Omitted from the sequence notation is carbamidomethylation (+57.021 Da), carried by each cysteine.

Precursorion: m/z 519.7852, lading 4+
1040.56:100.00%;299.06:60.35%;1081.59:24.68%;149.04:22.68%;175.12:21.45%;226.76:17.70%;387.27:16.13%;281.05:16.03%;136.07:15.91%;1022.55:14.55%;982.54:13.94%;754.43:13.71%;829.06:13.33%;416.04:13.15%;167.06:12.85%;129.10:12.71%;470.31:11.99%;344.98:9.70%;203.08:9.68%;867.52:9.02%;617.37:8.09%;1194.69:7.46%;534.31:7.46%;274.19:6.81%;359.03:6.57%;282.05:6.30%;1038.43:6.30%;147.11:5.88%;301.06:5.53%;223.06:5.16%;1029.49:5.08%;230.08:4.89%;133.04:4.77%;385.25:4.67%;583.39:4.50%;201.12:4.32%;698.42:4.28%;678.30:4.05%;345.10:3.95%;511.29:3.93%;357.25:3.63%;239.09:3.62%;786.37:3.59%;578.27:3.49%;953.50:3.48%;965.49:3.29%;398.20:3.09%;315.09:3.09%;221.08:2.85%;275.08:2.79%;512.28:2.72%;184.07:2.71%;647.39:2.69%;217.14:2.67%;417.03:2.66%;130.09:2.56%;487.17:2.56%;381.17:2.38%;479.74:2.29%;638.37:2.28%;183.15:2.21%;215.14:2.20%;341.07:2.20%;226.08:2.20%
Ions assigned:
m/z 129.10: y1-H2O
m/z 130.09: y1-NH3
m/z 147.11: y1
m/z 381.17: b3-NH3
m/z 398.20: b3
m/z 511.29: b4
m/z 617.37: y5
m/z 754.43: y6
m/z 867.52: y7
m/z 965.49: b16(2+)
m/z 982.54: y8
m/z 1081.59: y9
m/z 1194.69: y10
Best match: [+43.0058]-KPEIQNEIVDLHNSLRK
Match confidence: favoured

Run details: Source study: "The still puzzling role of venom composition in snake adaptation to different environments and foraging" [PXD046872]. Conditions of this sample: material: venom (pooled per species); extract: in-solution tryptic digest (FASP); setting: wild-caught, Amazon rainforest. Proteins were proteolysed with trypsin. The measurements were made on Orbitrap Exploris 480.